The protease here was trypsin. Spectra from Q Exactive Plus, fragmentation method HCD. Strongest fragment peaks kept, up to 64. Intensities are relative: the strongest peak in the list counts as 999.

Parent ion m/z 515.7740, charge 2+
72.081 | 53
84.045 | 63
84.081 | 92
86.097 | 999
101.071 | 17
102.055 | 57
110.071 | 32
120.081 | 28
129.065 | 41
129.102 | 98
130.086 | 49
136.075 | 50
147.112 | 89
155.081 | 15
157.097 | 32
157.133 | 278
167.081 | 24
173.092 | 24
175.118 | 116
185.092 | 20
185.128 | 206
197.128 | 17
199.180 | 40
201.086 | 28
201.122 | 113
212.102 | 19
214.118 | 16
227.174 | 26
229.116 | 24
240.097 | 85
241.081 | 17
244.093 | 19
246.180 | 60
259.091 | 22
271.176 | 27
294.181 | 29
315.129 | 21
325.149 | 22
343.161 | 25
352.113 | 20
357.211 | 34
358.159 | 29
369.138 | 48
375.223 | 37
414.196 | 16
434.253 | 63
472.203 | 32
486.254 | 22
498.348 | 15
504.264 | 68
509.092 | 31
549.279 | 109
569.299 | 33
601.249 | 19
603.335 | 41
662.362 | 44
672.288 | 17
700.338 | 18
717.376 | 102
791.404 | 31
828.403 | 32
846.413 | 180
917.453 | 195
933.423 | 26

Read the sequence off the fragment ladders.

The precursor at m/z 515.7740, charge 2+, has a neutral mass of 1029.533 Da.

y series, read from the C-terminus, beginning at water plus a proton (19.018):
y1 147.112: +128.094 = K
y2 246.180: +99.068 = V
y3 375.223: +129.043 = E
y4 504.264: +129.041 = E
y5 603.335: +99.071 = V
y6 717.376: +114.041 = N
y7 846.413: +129.037 = E
y8 917.453: +71.040 = A
Delta mass, final y ion to intact peptide (MH+): 113.09 = L/I

This spectrum was matched to IAENVEEVK, which has a computed mass of 1029.534 Da. These steps cannot tell L from I.

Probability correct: 99%
Fragment assignments: 86.097 [Imm-L/I] | 157.133 [a2] | 185.128 [b2] | 917.453 [y8] | 846.413 [y7] | 201.122 [internal-VE-CO] | 717.376 [y6] | 129.102 [y1-H2O] | 84.081 [Imm-K-NH3] | 147.112 [y1] | 504.264 [y4] | 84.045 [Imm-E-H2O] | 246.180 [y2] | 102.055 [Imm-E] | 72.081 [Imm-V] | 130.086 [y1-NH3] | 603.335 [y5] | 375.223 [y3] | 357.211 [y3-H2O] | 828.403 [y7-H2O] | 472.203 [internal-ENVE] | 358.159 [internal-VEE] | 201.086 [internal-AE] | 343.161 [internal-ENV] | 173.092 [internal-AE-CO] | 229.116 [internal-VE] | 259.091 [internal-EE] | 325.149 [internal-ENV-H2O] | 486.254 [y4-H2O] | 315.129 [internal-AEN] | 244.093 [internal-EN] | 241.081 [internal-EE-H2O] | 414.196 [internal-AENV] | 214.118 [internal-NV]